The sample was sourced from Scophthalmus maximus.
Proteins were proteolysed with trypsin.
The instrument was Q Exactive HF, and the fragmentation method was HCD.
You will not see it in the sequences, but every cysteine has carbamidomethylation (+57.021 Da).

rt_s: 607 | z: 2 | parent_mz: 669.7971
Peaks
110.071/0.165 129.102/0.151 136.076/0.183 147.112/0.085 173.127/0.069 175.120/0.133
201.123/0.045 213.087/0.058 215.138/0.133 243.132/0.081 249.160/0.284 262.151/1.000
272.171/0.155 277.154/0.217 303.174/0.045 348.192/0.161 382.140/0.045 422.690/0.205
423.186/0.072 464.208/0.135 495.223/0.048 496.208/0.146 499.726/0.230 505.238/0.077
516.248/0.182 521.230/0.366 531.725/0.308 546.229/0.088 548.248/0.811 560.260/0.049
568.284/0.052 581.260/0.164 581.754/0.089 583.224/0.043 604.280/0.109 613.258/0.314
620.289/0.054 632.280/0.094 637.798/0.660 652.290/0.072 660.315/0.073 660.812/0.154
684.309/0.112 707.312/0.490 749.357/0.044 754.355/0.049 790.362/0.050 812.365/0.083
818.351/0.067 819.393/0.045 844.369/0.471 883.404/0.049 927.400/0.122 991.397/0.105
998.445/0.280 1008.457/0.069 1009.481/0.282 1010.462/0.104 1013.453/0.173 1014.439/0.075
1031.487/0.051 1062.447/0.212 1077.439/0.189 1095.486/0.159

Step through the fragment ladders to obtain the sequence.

Precursor record: m/z 669.7971 | charge 2+ | neutral mass 1337.580 Da.

Here is the y series, read from the C-terminus and starting from water plus a proton (19.018):
y1 175.120: +156.102 = R
y2 262.151: +87.031 = S
y4 464.208: +202.057 = a gap that could be D + S
y5 521.230: +57.022 = G
y6 707.312: +186.082 = W
y7 844.369: +137.057 = H
y8 991.397: +147.028 = M(+15.99)
y9 1062.447: +71.050 = A
Mass difference, last y ion to MH+: 276.14 = a gap that could be L/I + Y

b ions, from the N-terminus, starting at a proton (1.007):
b2 277.154: +276.147 = a gap that could be L/I + Y
b3 348.192: +71.038 = A
b4 495.223: +147.031 = M(+15.99)
b5 632.280: +137.057 = H
b6 818.351: +186.071 = W
b(n) 1077.439: +259.088 = a gap that could be C(+57.02) + V, or M + Q
From the end of the b ladder to the whole peptide (MH+, less water): 243.14 = a gap that could be D + K, or R + S

So far the sequence reads <276.147>AM[Oxidation]HWG<202.057>SR, with masses in place of the unread parts.

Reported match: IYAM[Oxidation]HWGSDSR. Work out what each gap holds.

IY accounts for the 276.147 gap (calc. 276.147).
SD accounts for the 202.057 gap (calc. 202.059).
Total: 1337.582 Da calculated, 1337.580 Da from the precursor.

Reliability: 99%
Fragment assignments: 175.120 = y1; 262.151 = y2; 464.208 = y4; 521.230 = y5; 707.312 = y6; 844.369 = y7; 422.690 = y7++; 991.397 = y8; 496.208 = y8++; 1062.447 = y9; 531.725 = y9++; 613.258 = y10++; 277.154 = b2; 348.192 = b3; 495.223 = b4; 632.280 = b5; 818.351 = b6; 1077.439 = b9; 927.400 = y8-CH4SO; 998.445 = y9-CH4SO; 499.726 = y9-CH4SO++; 581.260 = y10-CH4SO++; 568.284 = b5-CH4SO; 1013.453 = b9-CH4SO; 249.160 = a2; 637.798 = p-CH4SO++; 382.140 = int(YAM[Oxidation]); 110.071 = imm. H; 136.076 = imm. Y